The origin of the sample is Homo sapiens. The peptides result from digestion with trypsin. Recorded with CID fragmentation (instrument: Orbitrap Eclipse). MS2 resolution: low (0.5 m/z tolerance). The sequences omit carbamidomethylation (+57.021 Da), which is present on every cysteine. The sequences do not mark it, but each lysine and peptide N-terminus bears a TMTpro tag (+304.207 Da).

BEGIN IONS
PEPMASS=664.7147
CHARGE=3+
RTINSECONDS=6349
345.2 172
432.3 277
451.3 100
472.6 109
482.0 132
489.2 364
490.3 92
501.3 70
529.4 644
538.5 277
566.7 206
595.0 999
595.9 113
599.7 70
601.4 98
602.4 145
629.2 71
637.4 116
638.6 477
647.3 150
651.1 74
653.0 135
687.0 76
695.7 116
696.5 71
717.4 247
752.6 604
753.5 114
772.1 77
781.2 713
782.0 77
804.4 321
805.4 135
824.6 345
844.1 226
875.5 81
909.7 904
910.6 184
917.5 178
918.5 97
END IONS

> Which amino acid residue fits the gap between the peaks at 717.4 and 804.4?
The residue matching the gap of 87.0 is serine (S), residue mass 87.0.

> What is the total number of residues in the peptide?
Residue count: 16.

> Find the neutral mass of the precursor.
Multiplying (m/z − 1.00728) by 3 gives a neutral mass of 1991.122 Da.

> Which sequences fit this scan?
ESQILSLLSDIGSGIR
Match confidence: almost certain, 99%
Alternatives: n/a

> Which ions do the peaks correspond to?
345.2 [y3] | 432.3 [y4] | 489.2 [y5] | 490.3 [y5 iso1] | 538.5 [b7 2+] | 595.0 [b8 2+] | 602.4 [y6] | 638.6 [b9 2+] | 687.0 [b10-H2O 2+] | 717.4 [y7] | 752.6 [b11 2+] | 772.1 [b12-H2O 2+] | 781.2 [b12 2+] | 804.4 [y8] | 805.4 [y8 iso1] | 824.6 [b13 2+] | 844.1 [b14-H2O 2+] | 875.5 [b5] | 909.7 [b15 2+] | 917.5 [y9] | 918.5 [y9 iso1]